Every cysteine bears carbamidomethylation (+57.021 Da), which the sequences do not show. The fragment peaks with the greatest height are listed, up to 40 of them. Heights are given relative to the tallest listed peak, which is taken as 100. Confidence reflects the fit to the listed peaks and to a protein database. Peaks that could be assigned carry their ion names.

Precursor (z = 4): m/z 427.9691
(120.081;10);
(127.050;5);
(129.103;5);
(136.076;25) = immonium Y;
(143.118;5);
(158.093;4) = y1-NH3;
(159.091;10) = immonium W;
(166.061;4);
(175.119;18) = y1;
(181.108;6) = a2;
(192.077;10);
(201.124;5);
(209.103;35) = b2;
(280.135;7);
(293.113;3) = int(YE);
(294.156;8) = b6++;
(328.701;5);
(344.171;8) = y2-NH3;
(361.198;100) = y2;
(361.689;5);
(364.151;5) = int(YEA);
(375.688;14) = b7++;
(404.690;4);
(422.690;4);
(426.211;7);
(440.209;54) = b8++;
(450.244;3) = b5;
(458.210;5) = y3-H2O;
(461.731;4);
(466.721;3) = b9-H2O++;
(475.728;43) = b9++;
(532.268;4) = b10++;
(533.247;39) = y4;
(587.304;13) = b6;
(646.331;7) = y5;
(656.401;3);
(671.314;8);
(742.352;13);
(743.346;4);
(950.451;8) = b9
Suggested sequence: AHALGHYEALLGDWR
Probability correct: 0.99
Formula: C78H113N23O21 | Calculated mass: 1707.8481 Da | Cleavages seen: 10 of 14 | Taxon: Myxococcus xanthus | Neutral mass: 1707.847 Da

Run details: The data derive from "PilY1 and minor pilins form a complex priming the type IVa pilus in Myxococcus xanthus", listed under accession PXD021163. The origin of the sample is Myxococcus xanthus DK 1622. Digestion protease: trypsin. Run on Q Exactive.